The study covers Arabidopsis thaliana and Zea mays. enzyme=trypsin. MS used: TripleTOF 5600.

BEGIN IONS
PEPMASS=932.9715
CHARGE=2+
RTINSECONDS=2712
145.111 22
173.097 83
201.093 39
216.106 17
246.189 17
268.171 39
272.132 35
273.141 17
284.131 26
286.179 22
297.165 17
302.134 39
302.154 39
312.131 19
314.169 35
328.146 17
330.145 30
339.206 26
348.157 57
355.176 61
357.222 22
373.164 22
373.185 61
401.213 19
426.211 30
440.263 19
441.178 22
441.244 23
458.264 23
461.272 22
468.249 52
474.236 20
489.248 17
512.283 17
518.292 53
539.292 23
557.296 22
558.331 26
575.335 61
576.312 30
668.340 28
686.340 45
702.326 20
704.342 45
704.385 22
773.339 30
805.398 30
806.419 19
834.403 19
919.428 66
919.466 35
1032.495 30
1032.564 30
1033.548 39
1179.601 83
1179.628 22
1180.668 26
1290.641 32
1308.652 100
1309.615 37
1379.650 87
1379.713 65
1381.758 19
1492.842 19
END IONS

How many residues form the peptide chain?
Its length is 18 residues.

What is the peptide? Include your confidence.
TAEALAEFLNTEGGTNVK
Assignment confidence: very strong, 99%

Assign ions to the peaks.
- 173.097: b2
- 246.189: y2
- 284.131: b3-H2O
- 302.134: b3
- 314.169: EAL internal
- 330.145: GGTN internal
- 348.157: AEF internal
- 355.176: b4-H2O
- 373.164: b4
- 461.272: y4
- 468.249: b5-H2O
- 518.292: y5
- 539.292: b6-H2O
- 557.296: b6
- 575.335: y6
- 668.340: b7-H2O
- 686.340: b7
- 704.342: y7
- 805.398: y8
- 919.466: y9
- 1032.564: y10
- 1179.601: y11
- 1290.641: b12
- 1308.652: y12
- 1379.650: y13

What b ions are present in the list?
b2, b3, b4, b6, b7 and b12.

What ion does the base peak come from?
The peak at m/z 1308.652 comes from y12, that is, the last 12 residues (EFLNTEGGTNVK), charge 1+.

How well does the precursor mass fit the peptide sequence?
Theoretical m/z = 932.9680, thus error = +3.8 ppm.